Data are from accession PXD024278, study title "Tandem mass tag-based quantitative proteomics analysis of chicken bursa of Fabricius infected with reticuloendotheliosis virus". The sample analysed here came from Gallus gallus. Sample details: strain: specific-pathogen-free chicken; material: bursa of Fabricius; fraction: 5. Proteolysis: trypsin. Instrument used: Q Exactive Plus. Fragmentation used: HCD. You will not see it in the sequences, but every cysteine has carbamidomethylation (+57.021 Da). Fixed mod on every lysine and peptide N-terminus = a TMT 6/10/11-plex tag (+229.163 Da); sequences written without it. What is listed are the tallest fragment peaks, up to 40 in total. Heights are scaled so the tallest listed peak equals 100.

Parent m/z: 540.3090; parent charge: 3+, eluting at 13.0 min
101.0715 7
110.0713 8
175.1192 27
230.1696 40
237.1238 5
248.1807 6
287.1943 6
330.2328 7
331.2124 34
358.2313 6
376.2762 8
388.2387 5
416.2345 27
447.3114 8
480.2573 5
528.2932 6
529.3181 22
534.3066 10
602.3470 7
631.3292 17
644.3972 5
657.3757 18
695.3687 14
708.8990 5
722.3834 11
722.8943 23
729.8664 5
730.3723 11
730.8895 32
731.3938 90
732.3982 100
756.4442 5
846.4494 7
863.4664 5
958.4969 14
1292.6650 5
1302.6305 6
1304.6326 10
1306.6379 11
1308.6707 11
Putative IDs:
#1 GELQVSDKER: 99%
PTMs: only the fixed ones; Formula: C63[13C]8H121N17[15N]2O23; Theoretical neutral mass: 1617.9092 Da; Mass error: -2.5 ppm; Protein match: Ribosome maturation protein SBDS (SBDS, Q5ZIY4); Residues: 91-100; Protein's organism: Gallus gallus
Fragment ions: 101.0715 = immonium Q, 175.1192 = y1, 230.1696 = whole tag, 287.1943 = b1, 331.2124 = y3^2, 388.2387 = a2, 416.2345 = b2, 529.3181 = b3, 534.3066 = prec-H2O^3, 602.3470 = y8^2, 644.3972 = y3-NH3, 657.3757 = b4, 722.8943 = b9^2, 756.4442 = b5, 846.4494 = y5-NH3, 863.4664 = y5, 958.4969 = b7